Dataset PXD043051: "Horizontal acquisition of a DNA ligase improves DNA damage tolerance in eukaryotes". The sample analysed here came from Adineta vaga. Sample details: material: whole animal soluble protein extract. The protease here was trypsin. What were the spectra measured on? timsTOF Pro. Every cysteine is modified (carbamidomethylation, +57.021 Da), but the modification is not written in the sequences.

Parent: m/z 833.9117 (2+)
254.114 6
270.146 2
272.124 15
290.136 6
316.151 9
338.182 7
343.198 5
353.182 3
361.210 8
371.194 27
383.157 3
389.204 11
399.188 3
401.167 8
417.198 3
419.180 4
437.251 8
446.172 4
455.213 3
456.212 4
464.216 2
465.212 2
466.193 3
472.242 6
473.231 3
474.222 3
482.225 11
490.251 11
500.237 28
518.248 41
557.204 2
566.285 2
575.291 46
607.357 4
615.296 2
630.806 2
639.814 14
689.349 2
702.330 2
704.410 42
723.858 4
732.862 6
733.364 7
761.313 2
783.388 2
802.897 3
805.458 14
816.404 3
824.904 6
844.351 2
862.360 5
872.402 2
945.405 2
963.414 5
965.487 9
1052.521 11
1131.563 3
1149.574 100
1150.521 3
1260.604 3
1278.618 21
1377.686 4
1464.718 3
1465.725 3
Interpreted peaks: no ion series assigned
Candidate: unidentified
Neutral mass: 1665.809 Da